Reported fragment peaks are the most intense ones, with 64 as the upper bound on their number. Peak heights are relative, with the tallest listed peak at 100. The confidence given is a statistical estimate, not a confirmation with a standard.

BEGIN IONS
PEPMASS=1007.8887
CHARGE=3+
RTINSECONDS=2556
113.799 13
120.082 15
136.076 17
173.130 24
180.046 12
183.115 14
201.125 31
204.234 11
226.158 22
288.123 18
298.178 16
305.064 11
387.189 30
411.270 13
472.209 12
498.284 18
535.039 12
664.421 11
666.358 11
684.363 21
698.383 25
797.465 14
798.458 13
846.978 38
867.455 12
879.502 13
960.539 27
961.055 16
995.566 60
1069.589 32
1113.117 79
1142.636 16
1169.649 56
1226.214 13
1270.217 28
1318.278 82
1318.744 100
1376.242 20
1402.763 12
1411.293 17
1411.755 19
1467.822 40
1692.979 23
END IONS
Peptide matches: {"VTADPSIISFAGGLPKPDLFPTGPIAAAAAR": 0.90}
Molecular formula: C139H221N35O40
Monoisotopic mass: 3020.6335 Da
Precursor mass error: +3.6 ppm
Intensity explained: 57%
Backbone bonds with an ion: 12 of 30
Protein: Aspartate aminotransferase (C3Y92_03610, A0A4P6HHA9)
Position in protein: 22-52
Annotated peaks:
797.465 → y9+
995.566 → y11+
498.284 → y11++
1142.636 → y12+
1467.822 → y15+
798.458 → y16++
846.978 → y17++
960.539 → y20++
1069.589 → y22++
1169.649 → y24++
1226.214 → y25++
1411.293 → y29++
201.125 → b2+
387.189 → b4+
684.363 → b7+
1113.117 → b22++
1402.763 → y29-NH3++
183.115 → b2-H2O+
666.358 → b7-H2O+
173.130 → a2+
226.158 → int. PK
298.178 → int. PSI
120.082 → imm F

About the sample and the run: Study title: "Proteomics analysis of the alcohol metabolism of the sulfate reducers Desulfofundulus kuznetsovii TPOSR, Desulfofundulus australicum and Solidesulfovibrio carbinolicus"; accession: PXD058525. Sample details: material: cells; genotype: wild type; treatment: electron donor: ethanol; dose: 20 mM; medium: sulfate basal medium with cobalt and vitamin B12; time: mid-exponential phase. Protease for the digest: trypsin. The peptide ions were fragmented by HCD; the mass spectrometer was Orbitrap Exploris 480.